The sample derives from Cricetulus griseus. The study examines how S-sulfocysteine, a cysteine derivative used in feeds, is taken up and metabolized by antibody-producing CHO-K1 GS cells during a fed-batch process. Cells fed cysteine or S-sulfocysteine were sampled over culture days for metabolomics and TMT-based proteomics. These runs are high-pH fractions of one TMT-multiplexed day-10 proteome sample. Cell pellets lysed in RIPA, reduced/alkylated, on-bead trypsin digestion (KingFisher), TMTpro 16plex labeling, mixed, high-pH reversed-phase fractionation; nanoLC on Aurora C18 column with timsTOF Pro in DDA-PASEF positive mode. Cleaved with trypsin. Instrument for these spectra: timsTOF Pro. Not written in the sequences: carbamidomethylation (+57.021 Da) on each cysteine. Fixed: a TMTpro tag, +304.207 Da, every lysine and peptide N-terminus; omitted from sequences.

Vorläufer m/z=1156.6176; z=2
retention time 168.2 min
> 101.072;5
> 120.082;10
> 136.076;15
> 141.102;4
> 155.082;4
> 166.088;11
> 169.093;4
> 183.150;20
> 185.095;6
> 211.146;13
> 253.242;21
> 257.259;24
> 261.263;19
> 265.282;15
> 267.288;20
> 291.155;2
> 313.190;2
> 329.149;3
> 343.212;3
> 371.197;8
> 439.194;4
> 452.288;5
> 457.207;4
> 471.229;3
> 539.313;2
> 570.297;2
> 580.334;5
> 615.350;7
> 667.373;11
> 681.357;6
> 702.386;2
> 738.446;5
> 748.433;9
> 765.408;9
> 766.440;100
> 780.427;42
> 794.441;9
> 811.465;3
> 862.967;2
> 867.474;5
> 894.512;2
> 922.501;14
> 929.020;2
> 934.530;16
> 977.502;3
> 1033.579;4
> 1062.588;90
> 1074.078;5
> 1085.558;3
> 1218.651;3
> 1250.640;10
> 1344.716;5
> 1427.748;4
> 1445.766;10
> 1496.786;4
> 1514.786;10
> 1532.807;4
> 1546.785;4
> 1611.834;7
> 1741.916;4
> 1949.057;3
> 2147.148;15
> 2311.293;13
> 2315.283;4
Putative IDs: {"FQSVPAQPGQTSPLLQYF": "firm"}
Modified residues: only the fixed ones | Elemental formula: C102[13C]7H163N23[15N]2O30 | Calculated monoisotopic mass: 2311.2173 Da | Mass error: +1.4 ppm | Intensity explained: 61% | Cleavages seen: 12 of 17 | Measured neutral mass: 2311.221 Da
Peak assignments:
166.088 → y1
329.149 → y2
457.207 → y3
570.297 → y4
780.427 → y6
1250.640 → y11
1546.785 → y14
580.334 → b2
667.373 → b3
766.440 → b4
934.530 → b6
1062.588 → b7
1344.716 → b10
1445.766 → b11
1532.807 → b12
2147.148 → b17
439.194 → y3-H2O
748.433 → b4-H2O
1427.748 → b11-H2O
1514.786 → b12-H2O
1611.834 → b13-H2O
738.446 → a4
155.082 → PG internal
452.288 → PLLQ internal
615.350 → PLLQY internal
101.072 → Imm-Q
120.082 → Imm-F
136.076 → Imm-Y